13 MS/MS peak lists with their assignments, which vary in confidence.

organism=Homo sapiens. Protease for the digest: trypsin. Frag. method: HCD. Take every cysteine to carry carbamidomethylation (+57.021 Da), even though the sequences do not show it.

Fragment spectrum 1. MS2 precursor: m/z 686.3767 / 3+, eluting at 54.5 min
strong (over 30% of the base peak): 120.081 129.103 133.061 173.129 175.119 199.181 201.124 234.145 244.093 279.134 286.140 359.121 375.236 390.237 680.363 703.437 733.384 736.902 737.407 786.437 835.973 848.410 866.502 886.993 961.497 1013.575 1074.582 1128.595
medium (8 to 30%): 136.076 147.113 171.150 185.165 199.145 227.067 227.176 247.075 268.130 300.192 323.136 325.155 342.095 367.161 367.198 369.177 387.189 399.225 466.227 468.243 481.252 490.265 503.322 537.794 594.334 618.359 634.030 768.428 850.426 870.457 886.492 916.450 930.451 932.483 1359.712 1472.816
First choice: [+42.0106]-DKTVVLGDLLIDDKDTVR (secure)
Interpreted peaks:
mz,ion
175.119,y1
375.236,y3
490.265,y4
618.359,y5
733.384,y6
367.198,y6++
848.410,y7
961.497,y8
481.252,y8++
1074.582,y9
537.794,y9++
594.334,y10++
1359.712,y12
680.363,y12++
736.902,y13++
786.437,y14++
835.973,y15++
886.492,y16++
634.030,y17+++
286.140,b2
387.189,b3
870.457,b8
268.130,b2-H2O
369.177,b3-H2O
468.243,b4-H2O
171.150,internal VV-CO
173.129,internal TV-CO
199.145,internal VV
199.181,internal LL-CO
201.124,internal TV
227.176,internal LL
300.192,internal TVV
399.225,internal LGDL
737.407,y13++ isotope
886.993,y16++ isotope

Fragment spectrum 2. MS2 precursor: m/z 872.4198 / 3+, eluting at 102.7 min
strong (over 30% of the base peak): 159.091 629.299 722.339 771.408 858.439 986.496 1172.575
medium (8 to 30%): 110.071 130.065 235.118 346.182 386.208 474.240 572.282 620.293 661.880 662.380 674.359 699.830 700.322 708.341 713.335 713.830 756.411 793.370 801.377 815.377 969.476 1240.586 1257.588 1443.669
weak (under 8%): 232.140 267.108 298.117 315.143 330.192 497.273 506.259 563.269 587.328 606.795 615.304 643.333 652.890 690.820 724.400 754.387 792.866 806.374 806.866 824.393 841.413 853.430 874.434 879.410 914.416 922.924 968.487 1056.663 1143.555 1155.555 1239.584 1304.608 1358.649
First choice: HPISHAIDGTNNWWQSPSIQNGR (secure)
Interpreted peaks:
mz,ion
232.140,y2
346.182,y3
474.240,y4
587.328,y5
674.359,y6
771.408,y7
386.208,y7++
858.439,y8
986.496,y9
1172.575,y10
1358.649,y11
1239.584,y22++
235.118,b2
643.333,b6
756.411,b7
1143.555,b11
572.282,b11++
1257.588,b12
629.299,b12++
1443.669,b13
722.339,b13++
815.377,b14++
879.410,b15++
922.924,b16++
754.387,y7-NH3
841.413,y8-NH3
968.487,y9-H2O
969.476,y9-NH3
1155.555,y10-NH3
330.192,b3-H2O
853.430,b8-H2O
563.269,b11-H2O++
620.293,b12-H2O++
713.335,b13-H2O++
713.830,b13-NH3++
806.374,b14-H2O++
806.866,b14-NH3++
914.416,b16-NH3++
315.143,internal WQ
110.071,imm. H
159.091,imm. W

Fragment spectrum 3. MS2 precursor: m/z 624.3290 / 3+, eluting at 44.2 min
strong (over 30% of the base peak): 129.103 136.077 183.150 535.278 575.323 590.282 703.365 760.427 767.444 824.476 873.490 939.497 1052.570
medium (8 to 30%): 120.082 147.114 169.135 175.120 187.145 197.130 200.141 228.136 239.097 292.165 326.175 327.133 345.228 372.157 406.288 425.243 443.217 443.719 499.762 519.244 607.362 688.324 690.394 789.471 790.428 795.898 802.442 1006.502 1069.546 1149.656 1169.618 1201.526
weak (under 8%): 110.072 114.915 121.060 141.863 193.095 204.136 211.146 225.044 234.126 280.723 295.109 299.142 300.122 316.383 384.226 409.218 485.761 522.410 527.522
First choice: YKNDHINLAVLADAEGK (probable)
Interpreted peaks:
mz,ion
147.114,y1
204.136,y2
519.244,y5
590.282,y6
703.365,y7
802.442,y8
292.165,b2
443.217,b7++
499.762,b8++
1069.546,b9
535.278,b9++
129.103,y1-H2O
110.072,imm. H
136.077,imm. Y
443.719,b7++ isotope

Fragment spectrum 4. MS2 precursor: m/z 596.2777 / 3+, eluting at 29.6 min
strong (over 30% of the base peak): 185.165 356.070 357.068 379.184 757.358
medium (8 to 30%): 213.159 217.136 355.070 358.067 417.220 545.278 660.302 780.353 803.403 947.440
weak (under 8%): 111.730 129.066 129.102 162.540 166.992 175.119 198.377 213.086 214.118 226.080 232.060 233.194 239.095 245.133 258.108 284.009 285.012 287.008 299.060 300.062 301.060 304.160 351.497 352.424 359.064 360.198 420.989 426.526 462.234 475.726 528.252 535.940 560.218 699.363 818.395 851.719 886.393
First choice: LVAGEMGQNEPDQGGQR picked at isotope +1 (probable)
Interpreted peaks:
mz,ion
175.119,y1
360.198,y3
417.220,y4
545.278,y5
660.302,y6
757.358,y7
379.184,y7++
886.393,y8
213.159,b2
528.252,y5-NH3
185.165,a2
129.066,internal AG
213.086,internal PD
258.108,internal AGE

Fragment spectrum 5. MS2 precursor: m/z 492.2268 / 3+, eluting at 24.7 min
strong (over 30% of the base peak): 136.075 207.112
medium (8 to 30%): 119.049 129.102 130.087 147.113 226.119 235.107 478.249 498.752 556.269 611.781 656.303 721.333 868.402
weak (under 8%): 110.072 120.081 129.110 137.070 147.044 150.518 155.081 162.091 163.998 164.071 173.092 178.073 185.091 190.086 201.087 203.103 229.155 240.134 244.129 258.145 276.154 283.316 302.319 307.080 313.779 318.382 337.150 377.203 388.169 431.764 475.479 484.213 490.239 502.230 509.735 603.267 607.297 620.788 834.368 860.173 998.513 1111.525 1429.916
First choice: YAEDKFNETTEK (secure)
Interpreted peaks:
mz,ion
147.113,y1
276.154,y2
377.203,y3
478.249,y4
607.297,y5
721.333,y6
868.402,y7
498.752,y8++
1111.525,y9
556.269,y9++
620.788,y10++
656.303,y11++
235.107,b2
129.102,y1-H2O
130.087,y1-NH3
258.145,y2-H2O
490.239,y8-NH3++
611.781,y10-H2O++
207.112,a2
173.092,internal AE-CO
185.091,internal TT-H2O
201.087,internal AE
203.103,internal TT
244.129,internal DK
120.081,imm. F
136.075,imm. Y

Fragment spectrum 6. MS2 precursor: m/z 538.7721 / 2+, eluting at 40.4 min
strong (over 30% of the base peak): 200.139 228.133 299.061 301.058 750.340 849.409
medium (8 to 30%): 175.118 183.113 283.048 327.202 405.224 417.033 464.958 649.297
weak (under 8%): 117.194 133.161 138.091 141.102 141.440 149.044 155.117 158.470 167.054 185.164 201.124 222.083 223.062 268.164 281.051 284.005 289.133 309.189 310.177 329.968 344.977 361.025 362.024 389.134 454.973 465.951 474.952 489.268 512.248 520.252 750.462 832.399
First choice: NLVTEDVMR (probable)
Interpreted peaks:
mz,ion
175.118,y1
405.224,y3
520.252,y4
649.297,y5
750.340,y6
849.409,y7
228.133,b2
327.202,b3
289.133,y2-NH3
309.189,b3-H2O
310.177,b3-NH3
200.139,a2
183.113,internal VT-H2O
201.124,internal VT

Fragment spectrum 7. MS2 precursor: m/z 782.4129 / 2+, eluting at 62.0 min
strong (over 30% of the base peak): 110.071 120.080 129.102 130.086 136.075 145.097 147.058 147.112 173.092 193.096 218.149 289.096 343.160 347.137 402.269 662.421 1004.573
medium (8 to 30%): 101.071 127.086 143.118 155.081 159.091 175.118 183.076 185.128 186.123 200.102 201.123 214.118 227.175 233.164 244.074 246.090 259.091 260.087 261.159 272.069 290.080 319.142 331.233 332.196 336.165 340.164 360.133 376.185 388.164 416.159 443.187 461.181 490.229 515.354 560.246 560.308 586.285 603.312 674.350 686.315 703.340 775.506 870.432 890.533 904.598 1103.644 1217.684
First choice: [+43.0058]-TAMNVNDLFLAIAK (secure)
Interpreted peaks:
mz,ion
147.112,y1
218.149,y2
331.233,y3
402.269,y4
515.354,y5
662.421,y6
775.506,y7
890.533,y8
1004.573,y9
1103.644,y10
1217.684,y11
347.137,b3
461.181,b4
560.246,b5
129.102,y1-H2O
130.086,y1-NH3
201.123,y2-NH3
319.142,a3
332.196,internal FLA
343.160,internal NDL
376.185,internal DLF
443.187,internal NVND
490.229,internal NDLF
120.080,imm. F

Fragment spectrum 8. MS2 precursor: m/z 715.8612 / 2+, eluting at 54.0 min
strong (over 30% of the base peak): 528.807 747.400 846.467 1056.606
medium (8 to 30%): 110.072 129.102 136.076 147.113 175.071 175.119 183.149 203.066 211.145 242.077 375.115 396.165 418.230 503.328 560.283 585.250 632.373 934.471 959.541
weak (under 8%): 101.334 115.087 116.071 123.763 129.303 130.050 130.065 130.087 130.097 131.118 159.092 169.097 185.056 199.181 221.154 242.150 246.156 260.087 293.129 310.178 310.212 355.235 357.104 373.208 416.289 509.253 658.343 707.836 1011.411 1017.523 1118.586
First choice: DSGDPLVDESLKR (secure)
Interpreted peaks:
mz,ion
175.119,y1
503.328,y4
632.373,y5
747.400,y6
846.467,y7
959.541,y8
1056.606,y9
528.807,y9++
658.343,y12++
203.066,b2
260.087,b3
375.115,b4
585.250,b6
185.056,b2-H2O
242.077,b3-H2O
357.104,b4-H2O
175.071,a2
183.149,internal PL-CO
211.145,internal PL
310.212,internal PLV

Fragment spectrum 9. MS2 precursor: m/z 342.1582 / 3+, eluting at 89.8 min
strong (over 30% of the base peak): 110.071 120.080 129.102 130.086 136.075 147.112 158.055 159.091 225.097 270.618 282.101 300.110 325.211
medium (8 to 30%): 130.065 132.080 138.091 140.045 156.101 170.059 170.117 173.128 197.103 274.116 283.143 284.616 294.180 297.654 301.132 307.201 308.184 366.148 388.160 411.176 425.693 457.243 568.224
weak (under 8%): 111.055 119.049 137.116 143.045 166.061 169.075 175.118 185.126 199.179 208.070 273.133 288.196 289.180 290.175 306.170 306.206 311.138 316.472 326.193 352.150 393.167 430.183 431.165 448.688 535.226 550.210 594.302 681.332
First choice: [+42.0106]-DWSHYFK (probable)
Interpreted peaks:
mz,ion
147.112,y1
294.180,y2
457.243,y3
594.302,y4
297.654,y4++
681.332,y5
129.102,y1-H2O
130.086,y1-NH3
425.693,y6-NH3++
388.160,internal SHY
393.167,internal WSH-H2O
411.176,internal WSH
535.226,internal SHYF
110.071,imm. H
120.080,imm. F
136.075,imm. Y
159.091,imm. W

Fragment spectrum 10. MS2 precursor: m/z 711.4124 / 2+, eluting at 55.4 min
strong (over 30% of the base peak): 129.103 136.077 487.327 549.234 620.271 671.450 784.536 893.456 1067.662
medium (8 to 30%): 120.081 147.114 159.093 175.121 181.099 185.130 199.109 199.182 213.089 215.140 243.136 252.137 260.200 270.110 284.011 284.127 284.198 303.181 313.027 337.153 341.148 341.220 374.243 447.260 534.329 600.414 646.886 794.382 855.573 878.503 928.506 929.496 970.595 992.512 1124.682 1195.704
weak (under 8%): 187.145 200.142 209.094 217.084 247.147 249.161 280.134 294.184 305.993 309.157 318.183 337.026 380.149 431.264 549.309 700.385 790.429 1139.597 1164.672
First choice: none found

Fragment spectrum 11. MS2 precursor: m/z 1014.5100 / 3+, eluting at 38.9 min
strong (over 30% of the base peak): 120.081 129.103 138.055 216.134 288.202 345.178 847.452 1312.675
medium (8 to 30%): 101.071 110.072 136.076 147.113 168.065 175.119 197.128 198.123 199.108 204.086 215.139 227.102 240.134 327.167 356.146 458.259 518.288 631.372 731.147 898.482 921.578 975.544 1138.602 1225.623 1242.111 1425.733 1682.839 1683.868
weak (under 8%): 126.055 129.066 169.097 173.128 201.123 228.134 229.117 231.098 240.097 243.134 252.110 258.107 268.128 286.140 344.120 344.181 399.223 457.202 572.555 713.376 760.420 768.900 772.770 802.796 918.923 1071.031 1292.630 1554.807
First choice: SKELTTEIDNN[+0.9840]IEQISSYKSEITELR (uncertain); alternatively SKELTTEIDN[+0.9840]NIEQISSYKSEITELR (outside chance); alternatively SKELTTEIDNNIEQ[+0.9840]ISSYKSEITELR (outside chance)
Positional isomers that this scan does not fully resolve.
Interpreted peaks (top candidate):
mz,ion
175.119,y1
288.202,y2
518.288,y4
631.372,y5
760.420,y6
847.452,y7
975.544,y8
1138.602,y9
1225.623,y10
1312.675,y11
1425.733,y12
713.376,y12++
1682.839,y14
898.482,y15++
1242.111,y21++
1292.630,y22++
216.134,b2
345.178,b3
458.259,b4
768.900,y13-NH3++
198.123,b2-H2O
199.108,b2-NH3
327.167,b3-H2O
173.128,internal IS-CO
197.128,internal LT-H2O
201.123,internal IS
215.139,internal LT
229.117,internal ID
231.098,internal TE
240.097,internal EQ-H2O
243.134,internal EL
258.107,internal EQ
344.181,internal ELT
101.071,imm. Q
136.076,imm. Y

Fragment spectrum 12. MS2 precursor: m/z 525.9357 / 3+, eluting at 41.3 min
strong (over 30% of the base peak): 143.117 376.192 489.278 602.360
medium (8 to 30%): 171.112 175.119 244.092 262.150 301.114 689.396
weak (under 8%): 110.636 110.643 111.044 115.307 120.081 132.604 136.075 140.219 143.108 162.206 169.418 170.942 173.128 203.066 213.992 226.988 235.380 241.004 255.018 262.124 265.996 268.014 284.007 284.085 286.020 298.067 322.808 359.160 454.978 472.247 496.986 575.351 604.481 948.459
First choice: AVDQGISN[+0.9840]TSLLNSR (uncertain); alternatively AVDQ[+0.9840]GISNTSLLNSR (uncertain)
Positional isomers that this scan does not fully resolve.
Interpreted peaks (top candidate):
mz,ion
175.119,y1
262.150,y2
376.192,y3
489.278,y4
602.360,y5
689.396,y6
171.112,b2
472.247,y4-NH3
143.117,a2
203.066,internal SN[+0.9840]
244.092,internal DQ
301.114,internal DQG

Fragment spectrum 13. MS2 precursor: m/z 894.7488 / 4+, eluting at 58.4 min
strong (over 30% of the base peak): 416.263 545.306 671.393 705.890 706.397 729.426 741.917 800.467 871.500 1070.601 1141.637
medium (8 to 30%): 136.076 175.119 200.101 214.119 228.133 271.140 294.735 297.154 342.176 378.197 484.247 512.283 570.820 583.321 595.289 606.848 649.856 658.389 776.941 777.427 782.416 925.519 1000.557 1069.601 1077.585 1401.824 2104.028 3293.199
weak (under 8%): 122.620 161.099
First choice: LPVSLAGHPVVAAQAAAVQAAAAQAAVAAQAAALEQLR picked at isotope +1 (probable)
Interpreted peaks:
mz,ion
175.119,y1
416.263,y3
545.306,y4
658.389,y5
729.426,y6
800.467,y7
871.500,y8
1070.601,y10
1141.637,y11
606.848,b13++
706.397,b15++
741.917,b16++
200.101,internal AQ
214.119,internal AAA
228.133,internal VQ
271.140,internal AAQ
342.176,internal AAQA